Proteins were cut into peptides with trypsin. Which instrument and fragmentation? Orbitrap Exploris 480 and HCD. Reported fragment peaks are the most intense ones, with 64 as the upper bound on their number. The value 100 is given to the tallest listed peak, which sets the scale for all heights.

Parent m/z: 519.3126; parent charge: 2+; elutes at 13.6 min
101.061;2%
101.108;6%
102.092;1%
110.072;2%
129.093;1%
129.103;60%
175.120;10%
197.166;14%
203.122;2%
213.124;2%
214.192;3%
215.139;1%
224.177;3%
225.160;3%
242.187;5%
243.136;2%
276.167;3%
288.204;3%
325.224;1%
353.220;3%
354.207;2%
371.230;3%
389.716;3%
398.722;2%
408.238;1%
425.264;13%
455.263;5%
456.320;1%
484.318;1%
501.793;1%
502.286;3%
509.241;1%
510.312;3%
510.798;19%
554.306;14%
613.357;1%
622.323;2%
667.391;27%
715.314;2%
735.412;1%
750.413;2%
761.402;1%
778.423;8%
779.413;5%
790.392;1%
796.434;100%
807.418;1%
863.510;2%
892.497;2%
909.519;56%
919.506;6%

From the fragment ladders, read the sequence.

The precursor, m/z 519.3126 with charge state 2+, has neutral mass 1036.611 Da.

The y series is read from the C-terminus and starts from water plus a proton (19.018):
y1 175.120: +156.102 = R
y2 288.204: +113.084 = L/I
y3 425.264: +137.060 = H
y4 554.306: +129.042 = E
y5 667.391: +113.085 = L/I
y6 796.434: +129.043 = E
y7 909.519: +113.085 = L/I
Remainder from the last y ion to MH+: 128.10 = K

b-ion ladder, read starting at the N-terminus, from a single proton (1.007):
b2 242.187: +241.180 = possibly K + L/I (order not shown)
b3 371.230: +129.043 = E
b4 484.318: +113.088 = L/I
b5 613.357: +129.039 = E
b6 750.413: +137.056 = H
b7 863.510: +113.097 = L/I
From the last b ion to the whole peptide (MH+, less water): 156.10 = R

Peptide match KIELEHLR; calc. mass 1036.603 Da. The mass differences alone cannot distinguish L from I.

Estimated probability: 0.99
Peak labels: y1 +R (175.120), y2 +L (288.204), y3 +H (425.264), y4 +E (554.306), y5 +L (667.391), y6 +E (796.434), y6^2 (398.722), y7 +I (909.519), y7^2 (455.263), b2 +KI (242.187), b3 +E (371.230), b4 +L (484.318), b5 +E (613.357), b6 +H (750.413), b7 +L (863.510), y3-NH3 (408.238), y6-H2O (778.423), y6-NH3 (779.413), y6-H2O^2 (389.716), y7-NH3 (892.497), b2-H2O (224.177), b2-NH3 (225.160), b3-H2O (353.220), b3-NH3 (354.207), a1 (101.108), a2 (214.192), a4 (456.320), p-NH3^2 (510.798), internal-IE-CO (215.139), internal-IE (243.136), internal-ELEH (509.241), imm(H) (110.072)